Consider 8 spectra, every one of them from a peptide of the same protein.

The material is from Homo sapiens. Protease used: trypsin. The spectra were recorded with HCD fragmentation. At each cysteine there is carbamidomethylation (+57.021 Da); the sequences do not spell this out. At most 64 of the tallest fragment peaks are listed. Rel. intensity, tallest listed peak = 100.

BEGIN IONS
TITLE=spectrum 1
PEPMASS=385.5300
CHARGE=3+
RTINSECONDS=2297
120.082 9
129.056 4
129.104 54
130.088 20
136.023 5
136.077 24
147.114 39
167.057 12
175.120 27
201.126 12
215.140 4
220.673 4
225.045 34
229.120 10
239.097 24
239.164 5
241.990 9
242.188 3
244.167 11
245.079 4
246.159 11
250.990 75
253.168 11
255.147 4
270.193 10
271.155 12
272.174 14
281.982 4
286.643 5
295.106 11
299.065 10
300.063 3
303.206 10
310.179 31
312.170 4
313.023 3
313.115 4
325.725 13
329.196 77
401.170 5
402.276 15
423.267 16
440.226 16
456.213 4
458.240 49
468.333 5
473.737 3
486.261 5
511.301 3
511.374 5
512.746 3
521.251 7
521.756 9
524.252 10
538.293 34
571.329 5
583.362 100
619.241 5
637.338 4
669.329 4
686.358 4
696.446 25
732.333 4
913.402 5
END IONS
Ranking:
1. LKDEMDLYK: probable
Annotated peaks: y1-18 129.104 | y1-17 130.088 | immonium Y 136.077 | y1 147.114 | b2 242.188 | y2 310.179 | y3 423.267 | b4 486.261 | y8-17^2 512.746 | y8^2 521.251 | y4 538.293 | y5 669.329 | b6 732.333 | y7 913.402

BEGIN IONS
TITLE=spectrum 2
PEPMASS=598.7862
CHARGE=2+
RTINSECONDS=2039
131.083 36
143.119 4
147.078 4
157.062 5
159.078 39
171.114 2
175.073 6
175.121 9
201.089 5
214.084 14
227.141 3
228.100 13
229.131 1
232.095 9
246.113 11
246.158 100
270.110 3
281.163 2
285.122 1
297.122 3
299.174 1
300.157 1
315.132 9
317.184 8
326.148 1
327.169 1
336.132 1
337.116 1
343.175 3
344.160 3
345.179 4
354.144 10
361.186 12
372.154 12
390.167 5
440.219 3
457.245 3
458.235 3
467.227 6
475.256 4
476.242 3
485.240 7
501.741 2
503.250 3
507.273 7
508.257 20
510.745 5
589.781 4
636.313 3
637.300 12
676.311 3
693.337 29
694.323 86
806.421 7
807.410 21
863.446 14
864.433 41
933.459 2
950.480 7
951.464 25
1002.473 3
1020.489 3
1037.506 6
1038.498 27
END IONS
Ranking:
1. SASSGLGEFN(deam)AR: secure
Annotated peaks: a2 131.083 | internal GL-28 143.119 | internal SS-28 147.078 | internal SS-18 157.062 | b2 159.078 | internal GL 171.114 | internal SS 175.073 | y1 175.121 | internal SSG-18 214.084 | b3-18 228.100 | y2-17 229.131 | internal SSG 232.095 | b3 246.113 | y2 246.158 | internal LGE 300.157 | b4-18 315.132 | y3-18 343.175 | y3-17 344.160 | internal SSGL 345.179 | y3 361.186 | b5-18 372.154 | b5 390.167 | y9-18^2 467.227 | a6 475.256 | b6-18 485.240 | b6 503.250 | y4 508.257 | y10-18^2 510.745 | precursor-18^2 589.781 | y5 637.300 | y6-18 676.311 | y6 694.323 | y7 807.410 | y8 864.433 | y9-18 933.459 | y9 951.464 | y10-18 1020.489 | y10 1038.498

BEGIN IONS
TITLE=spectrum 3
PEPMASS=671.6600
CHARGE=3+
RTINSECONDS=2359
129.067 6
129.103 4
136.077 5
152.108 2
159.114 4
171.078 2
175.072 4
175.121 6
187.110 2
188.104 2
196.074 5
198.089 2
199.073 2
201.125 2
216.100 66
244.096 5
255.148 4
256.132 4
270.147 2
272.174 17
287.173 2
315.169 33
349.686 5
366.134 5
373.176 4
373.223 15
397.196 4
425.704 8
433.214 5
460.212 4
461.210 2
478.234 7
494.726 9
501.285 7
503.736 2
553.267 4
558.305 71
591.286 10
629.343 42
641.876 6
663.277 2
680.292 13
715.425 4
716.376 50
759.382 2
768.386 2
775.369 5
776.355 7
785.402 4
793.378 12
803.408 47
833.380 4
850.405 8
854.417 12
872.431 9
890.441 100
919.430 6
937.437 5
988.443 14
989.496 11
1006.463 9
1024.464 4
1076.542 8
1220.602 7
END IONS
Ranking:
1. TNVYSDLGSSVSSSAGQTPR: secure
Annotated peaks: internal AG 129.067 | immonium Y 136.077 | internal SV-28 159.114 | internal SS 175.072 | y1 175.121 | internal SV 187.110 | a2 188.104 | b2-18 198.089 | b2-17 199.073 | b2 216.100 | y2-17 255.148 | y2 272.174 | a3 287.173 | b3 315.169 | y7-18^2 349.686 | internal YSD 366.134 | internal SDLG 373.176 | y3 373.223 | b4-17 461.210 | b4 478.234 | y4 501.285 | y5 558.305 | y6 629.343 | b6 680.292 | y7 716.376 | b7-18 775.369 | b7-17 776.355 | y8-18 785.402 | b7 793.378 | y8 803.408 | b8-17 833.380 | b8 850.405 | y9-18 872.431 | y9 890.441 | b9-18 919.430 | b9 937.437 | b10-18 1006.463 | b10 1024.464 | y11 1076.542 | y13 1220.602

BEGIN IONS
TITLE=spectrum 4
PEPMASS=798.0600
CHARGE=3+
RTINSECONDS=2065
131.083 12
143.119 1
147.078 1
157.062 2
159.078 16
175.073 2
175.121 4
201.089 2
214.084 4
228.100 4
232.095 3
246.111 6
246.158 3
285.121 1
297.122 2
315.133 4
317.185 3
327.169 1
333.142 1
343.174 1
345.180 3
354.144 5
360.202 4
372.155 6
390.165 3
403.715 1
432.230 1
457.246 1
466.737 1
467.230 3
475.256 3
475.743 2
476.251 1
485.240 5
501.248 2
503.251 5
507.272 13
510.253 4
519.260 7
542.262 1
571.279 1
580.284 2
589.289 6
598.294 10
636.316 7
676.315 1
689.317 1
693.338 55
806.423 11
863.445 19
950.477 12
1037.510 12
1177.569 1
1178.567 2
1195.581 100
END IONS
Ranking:
1. LDCERPGRGRSASSGLGEFNAR: secure
Annotated peaks: internal SA-28 131.083 | internal SS-28 147.078 | internal SS-18 157.062 | internal SA 159.078 | internal SS 175.073 | y1 175.121 | internal SSG-18 214.084 | internal SAS-18 228.100 | internal SSG 232.095 | internal SAS 246.111 | y2 246.158 | internal SASS 333.142 | y3-17 343.174 | internal SSGL 345.180 | y3 360.202 | y7^2 403.715 | y8^2 432.230 | y9-18^2 466.737 | y9-17^2 467.230 | y9^2 475.743 | y4 507.272 | y10-18^2 510.253 | y10^2 519.260 | y12-18^2 589.289 | y12^2 598.294 | y5 636.316 | y6-17 676.315 | y6 693.338 | y7 806.423 | y8 863.445 | y9 950.477 | y10 1037.510 | y12-18 1177.569 | y12-18 13C 1178.567 | y12 1195.581

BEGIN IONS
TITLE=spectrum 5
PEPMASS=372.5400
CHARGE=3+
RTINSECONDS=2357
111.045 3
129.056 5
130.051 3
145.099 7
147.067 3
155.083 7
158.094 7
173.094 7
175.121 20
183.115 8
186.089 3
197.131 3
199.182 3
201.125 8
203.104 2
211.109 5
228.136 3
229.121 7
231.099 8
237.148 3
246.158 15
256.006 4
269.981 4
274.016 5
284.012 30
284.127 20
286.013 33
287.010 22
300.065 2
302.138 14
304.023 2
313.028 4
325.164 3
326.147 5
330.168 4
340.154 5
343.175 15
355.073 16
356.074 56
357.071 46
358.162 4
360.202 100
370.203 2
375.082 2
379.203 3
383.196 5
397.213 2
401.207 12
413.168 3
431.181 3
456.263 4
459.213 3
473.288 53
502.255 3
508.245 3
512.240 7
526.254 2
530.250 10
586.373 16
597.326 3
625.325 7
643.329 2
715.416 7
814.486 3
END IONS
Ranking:
1. ATEVELLNAR: probable
Annotated peaks: a2 145.099 | b2-18 155.083 | y1-17 158.094 | b2 173.094 | y1 175.121 | internal NA 186.089 | internal EV-28 201.125 | internal TE-28 203.104 | internal EV-18 211.109 | internal LN 228.136 | internal EV 229.121 | internal TE 231.099 | y4^2 237.148 | y2 246.158 | b3-18 284.127 | b3 302.138 | internal TEV 330.168 | internal EVE-18 340.154 | y3-17 343.175 | internal EVE 358.162 | y3 360.202 | b4-18 383.196 | b4 401.207 | y4-17 456.263 | internal TEVE 459.213 | y4 473.288 | a5 502.255 | b5-18 512.240 | b5 530.250 | y5 586.373 | b6-18 625.325 | y6 715.416 | y7 814.486

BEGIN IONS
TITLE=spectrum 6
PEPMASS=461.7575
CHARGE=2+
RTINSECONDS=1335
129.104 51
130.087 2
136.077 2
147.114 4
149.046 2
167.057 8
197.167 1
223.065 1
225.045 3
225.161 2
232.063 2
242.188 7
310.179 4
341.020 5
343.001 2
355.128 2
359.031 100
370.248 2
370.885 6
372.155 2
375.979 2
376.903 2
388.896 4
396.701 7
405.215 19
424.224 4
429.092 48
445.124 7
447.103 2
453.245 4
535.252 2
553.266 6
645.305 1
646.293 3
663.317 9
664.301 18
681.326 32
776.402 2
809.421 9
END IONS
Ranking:
1. LKQENYK: secure
Annotated peaks: y1-18 129.104 | y1-17 130.087 | immonium Y 136.077 | y1 147.114 | b2-17 225.161 | b2 242.188 | y2 310.179 | b3 370.248 | internal QEN 372.155 | y6-17^2 396.701 | y6^2 405.215 | y3 424.224 | precursor-17^2 453.245 | y4-18 535.252 | y4 553.266 | y5-18 663.317 | y5-17 664.301 | y5 681.326 | b6 776.402 | y6 809.421

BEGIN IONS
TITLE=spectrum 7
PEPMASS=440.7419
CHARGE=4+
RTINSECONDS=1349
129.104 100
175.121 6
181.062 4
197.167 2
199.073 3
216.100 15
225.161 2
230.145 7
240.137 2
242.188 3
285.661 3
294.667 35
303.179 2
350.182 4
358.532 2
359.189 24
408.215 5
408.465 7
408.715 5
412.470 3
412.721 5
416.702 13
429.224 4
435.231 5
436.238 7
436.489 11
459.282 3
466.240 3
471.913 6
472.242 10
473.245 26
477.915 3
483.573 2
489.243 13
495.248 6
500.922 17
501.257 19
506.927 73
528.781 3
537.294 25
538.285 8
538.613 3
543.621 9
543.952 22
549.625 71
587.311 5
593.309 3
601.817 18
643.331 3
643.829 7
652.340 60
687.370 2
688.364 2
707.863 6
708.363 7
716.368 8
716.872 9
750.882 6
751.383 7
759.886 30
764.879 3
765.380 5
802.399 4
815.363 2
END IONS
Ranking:
1. LKSQTEKLDEERQR: secure
Annotated peaks: y1 175.121 | internal SQ 216.100 | b2-17 225.161 | y3^2 230.145 | b2 242.188 | y4-18^2 285.661 | y4^2 294.667 | y2 303.179 | y5-18^2 350.182 | y8^3 358.532 | y5^2 359.189 | y13^4 412.470 | y13^4 13C 412.721 | y6^2 416.702 | y10^3 435.231 | precursor-18^4 436.238 | precursor-17^4 436.489 | y3 459.282 | y7^2 473.245 | y11^3 477.915 | y12^3 506.927 | y8-17^2 528.781 | y8^2 537.294 | y13^3 549.625 | y9^2 601.817 | y10-18^2 643.331 | y10-17^2 643.829 | y10^2 652.340 | b6 687.370 | y11-17^2 707.863 | y11-17^2 13C 708.363 | y11^2 716.368 | y11^2 13C 716.872 | y12-18^2 750.882 | y12-18^2 13C 751.383 | y12^2 759.886

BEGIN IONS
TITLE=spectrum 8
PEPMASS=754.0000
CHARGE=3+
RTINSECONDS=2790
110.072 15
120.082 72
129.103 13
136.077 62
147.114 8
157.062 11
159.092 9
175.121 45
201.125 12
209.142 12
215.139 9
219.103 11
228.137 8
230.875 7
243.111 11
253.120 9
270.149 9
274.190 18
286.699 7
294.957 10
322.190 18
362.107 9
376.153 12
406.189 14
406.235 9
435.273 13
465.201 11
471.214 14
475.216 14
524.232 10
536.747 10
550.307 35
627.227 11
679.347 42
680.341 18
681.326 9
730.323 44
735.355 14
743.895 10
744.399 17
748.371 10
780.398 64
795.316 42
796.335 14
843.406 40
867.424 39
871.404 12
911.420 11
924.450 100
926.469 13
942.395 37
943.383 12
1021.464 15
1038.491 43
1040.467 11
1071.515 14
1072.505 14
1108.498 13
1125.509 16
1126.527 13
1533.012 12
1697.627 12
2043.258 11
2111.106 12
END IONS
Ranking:
1. QLM(ox)HSSNFSSSNGSTEDLFR: probable
Annotated peaks: immonium H 110.072 | immonium F 120.082 | y1 175.121 | y2 322.190 | y3 435.273 | y4 550.307 | y5 679.347 | y6 780.398 | b7-18 796.335 | y7 867.424 | y8 924.450 | y9-17 1021.464 | y9 1038.491 | y10-17 1108.498 | y10 1125.509

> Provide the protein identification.
Rab11 family-interacting protein 4 (RAB11FIP4, Q86YS3).

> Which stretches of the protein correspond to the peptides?
TNVYSDLGSSVSSSAGQTPR (240-259), QLMHSSNFSSSNGSTEDLFR (311-330), ATEVELLNAR (416-425), LKSQTEKLDEERQR (443-456), LKDEMDLYK (468-476), LDCERPGRGRSASSGLGEFNAR (515-536), SASSGLGEFNAR (525-536), LKQENYK (549-555).

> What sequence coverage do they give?
16% of the sequence (102 out of 637 residues).